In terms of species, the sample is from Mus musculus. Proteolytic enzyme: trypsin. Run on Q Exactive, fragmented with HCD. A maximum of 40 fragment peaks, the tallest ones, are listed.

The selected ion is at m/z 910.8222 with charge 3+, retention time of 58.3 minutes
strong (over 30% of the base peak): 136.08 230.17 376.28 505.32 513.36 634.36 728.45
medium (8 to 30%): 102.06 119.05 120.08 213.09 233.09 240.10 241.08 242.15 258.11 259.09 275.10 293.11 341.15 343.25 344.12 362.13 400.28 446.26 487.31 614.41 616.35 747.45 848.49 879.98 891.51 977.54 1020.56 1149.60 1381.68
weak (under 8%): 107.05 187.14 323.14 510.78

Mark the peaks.
y1 at 376.28 | y2 at 505.32 | y3 at 634.36 | y4 at 747.45 | y5 at 848.49 | y6 at 977.54 | b1 at 343.25 | b2 at 400.28 | b3 at 513.36 | b4 at 614.41 | b5 at 728.45 | b6 at 891.51 | b7 at 1020.56 | b8 at 1149.60 | y2-H2O at 487.31 | y3-H2O at 616.35 | b10-H2O at 1381.68 | internal QE-H2O at 240.10 | internal EE-H2O at 241.08 | internal IQ at 242.15 | internal QE at 258.11 | internal EE at 259.09 | internal YE-H2O at 275.10 | internal YE at 293.11 | imm E at 102.06 | imm Y at 136.08 | cleaved tag at 230.17

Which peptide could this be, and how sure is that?
(+229.16)-IGITNYEEYSLIQETIEEK(+229.16) (0.99)

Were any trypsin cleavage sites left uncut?
Zero missed sites.